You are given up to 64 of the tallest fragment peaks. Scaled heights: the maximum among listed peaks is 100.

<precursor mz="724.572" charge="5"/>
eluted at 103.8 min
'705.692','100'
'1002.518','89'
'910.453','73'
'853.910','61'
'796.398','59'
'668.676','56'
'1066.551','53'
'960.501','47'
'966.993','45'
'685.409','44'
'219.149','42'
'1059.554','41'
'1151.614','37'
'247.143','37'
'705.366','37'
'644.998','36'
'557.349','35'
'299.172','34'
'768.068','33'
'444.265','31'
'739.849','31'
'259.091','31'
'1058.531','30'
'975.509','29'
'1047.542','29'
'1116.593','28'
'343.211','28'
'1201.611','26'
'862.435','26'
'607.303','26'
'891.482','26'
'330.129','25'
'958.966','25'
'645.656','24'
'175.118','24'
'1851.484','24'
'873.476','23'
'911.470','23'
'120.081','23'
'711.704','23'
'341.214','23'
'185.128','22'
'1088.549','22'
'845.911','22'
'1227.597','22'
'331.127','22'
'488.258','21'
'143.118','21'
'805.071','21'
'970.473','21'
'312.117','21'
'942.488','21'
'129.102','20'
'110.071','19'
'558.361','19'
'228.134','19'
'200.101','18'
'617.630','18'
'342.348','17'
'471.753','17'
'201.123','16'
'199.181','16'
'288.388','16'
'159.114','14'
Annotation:
mz,ion
175.118,y1 +R
862.435,y7
975.509,y8 +L
488.258,y8^2
1227.597,y10 +HD
739.849,y12^2 +HN
796.398,y13^2 +L
853.910,y14^2 +D
910.453,y15^2 +I
607.303,y15^3
966.993,y16^2 +L
644.998,y16^3
1002.518,y17^2 +A
668.676,y17^3
1066.551,y18^2 +Q
1151.614,y20^2 +AV
768.068,y20^3
444.265,b4
557.349,b5 +I
685.409,b6 +Q
343.211,b6^2
873.476,b8 +MG
960.501,b9 +S
1059.554,b10 +V
942.488,b9-18
471.753,b9-18^2
891.482,b17-18^2
185.128,internal AL
200.101,internal QA
228.134,internal VQ
259.091,internal EE
299.172,internal AVQ
312.117,internal EEA-18
330.129,internal EEA
110.071,H immonium
Top hit: KMALIQMGSVEEAVQALIDLHNHDLGENHHLR
Est. probability: 99%
Also possible: nothing close
PTMs: none; Chemical formula: C155H252N48O48S2; Calculated monoisotopic mass: 3617.8195 Da; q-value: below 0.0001; Protein: Polypyrimidine tract-binding protein 1 (PTBP1, P26599); Location: 518-549; Order not fixed by the main ion series: K1-L4, M7-G8, A13-V14, H21-N22, H23-D24, G26-L31

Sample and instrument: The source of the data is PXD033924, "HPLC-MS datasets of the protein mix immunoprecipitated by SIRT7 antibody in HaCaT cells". Taxon: Homo sapiens. Conditions of this sample: strain: HaCaT; material: keratinocyte cell lysate; medium: DMEM with 10% fetal bovine serum. Enzyme: trypsin. Data were collected with HCD fragmentation on Orbitrap Fusion.